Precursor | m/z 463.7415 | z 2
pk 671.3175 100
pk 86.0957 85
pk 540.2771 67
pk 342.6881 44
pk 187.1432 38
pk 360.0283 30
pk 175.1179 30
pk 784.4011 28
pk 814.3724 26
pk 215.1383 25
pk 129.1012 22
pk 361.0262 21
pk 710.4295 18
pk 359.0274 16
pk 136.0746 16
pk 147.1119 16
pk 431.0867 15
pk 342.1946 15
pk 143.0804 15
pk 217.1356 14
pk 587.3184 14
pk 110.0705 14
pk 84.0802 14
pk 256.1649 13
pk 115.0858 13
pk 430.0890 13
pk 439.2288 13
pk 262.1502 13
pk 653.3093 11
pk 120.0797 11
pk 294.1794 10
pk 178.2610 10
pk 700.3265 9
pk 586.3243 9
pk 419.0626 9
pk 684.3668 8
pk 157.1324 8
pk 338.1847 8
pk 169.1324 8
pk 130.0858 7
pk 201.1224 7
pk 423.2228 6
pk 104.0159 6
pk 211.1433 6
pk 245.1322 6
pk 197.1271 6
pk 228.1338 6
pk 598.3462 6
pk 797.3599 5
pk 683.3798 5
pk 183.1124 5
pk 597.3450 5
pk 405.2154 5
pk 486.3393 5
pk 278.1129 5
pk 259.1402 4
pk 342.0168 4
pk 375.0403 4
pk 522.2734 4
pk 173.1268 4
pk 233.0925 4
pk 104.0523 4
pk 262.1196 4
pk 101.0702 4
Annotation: 175.1179 = y1+ +R; 439.2288 = y3+ +YT; 540.2771 = y4+ +T; 671.3175 = y5+ +M; 784.4011 = y6+ +I; 143.0804 = b2+ +AA; 256.1649 = b3+ +I; 259.1402 = y2-NH3+; 653.3093 = y5-H2O+; 115.0858 = a2+; 217.1356 = int. IM-CO; 233.0925 = int. MT; 245.1322 = int. IM; 86.0957 = L/I immonium; 104.0523 = M immonium; 136.0746 = Y immonium
Match: AAIMTYTR
Estimated confidence: 99%
Other contenders: -
Mods: none
Formula: C40H67N11O12S
Mass error: -0.7 ppm
Measured neutral mass: 925.468 Da

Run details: Sample conditions: organism: Saccharomyces cerevisiae. Digestion: trypsin. Fragmentation method: HCD.